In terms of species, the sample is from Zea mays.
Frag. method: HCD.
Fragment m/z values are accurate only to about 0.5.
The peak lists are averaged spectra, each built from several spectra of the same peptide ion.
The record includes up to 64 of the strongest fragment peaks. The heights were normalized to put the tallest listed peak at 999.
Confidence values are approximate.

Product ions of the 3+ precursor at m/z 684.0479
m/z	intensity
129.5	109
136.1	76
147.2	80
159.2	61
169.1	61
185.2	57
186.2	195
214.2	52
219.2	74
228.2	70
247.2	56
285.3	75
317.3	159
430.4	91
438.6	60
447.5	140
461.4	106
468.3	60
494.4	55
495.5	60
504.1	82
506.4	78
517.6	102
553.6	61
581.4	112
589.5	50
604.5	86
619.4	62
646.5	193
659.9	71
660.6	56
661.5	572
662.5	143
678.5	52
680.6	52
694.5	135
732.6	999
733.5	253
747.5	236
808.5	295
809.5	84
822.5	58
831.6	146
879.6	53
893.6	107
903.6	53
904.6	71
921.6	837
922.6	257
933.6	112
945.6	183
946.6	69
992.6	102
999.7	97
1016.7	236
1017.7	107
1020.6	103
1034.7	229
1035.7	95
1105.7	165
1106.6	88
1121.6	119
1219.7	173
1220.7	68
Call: GAVLSHENLIANVAGSSLGIK
How sure: secure, 99%
Modifications: none; Theoretical neutral mass: 2049.1219 Da; Intensity explained: 69%; Bonds covered: 13 of 20
Labelled peaks: 147.2: y1, 159.2: y3^2, 228.2: b3, 317.3: y3, 430.4: y4, 461.4: b9^2, 553.6: b11^2, 604.5: y6, 659.9: b13^2, 661.5: y7, 662.5: y7+i, 694.5: b7, 732.6: y8, 733.5: y8+i, 808.5: b8, 809.5: b8+i, 831.6: y9, 893.6: a9, 904.6: b9-NH3, 921.6: b9, 922.6: b9+i, 945.6: y10, 946.6: y10+i, 999.7: y11-NH3, 1016.7: y11, 1017.7: y11+i, 1034.7: b10, 1035.7: b10+i, 1105.7: b11, 1106.6: b11+i, 1219.7: b12, 1220.7: b12+i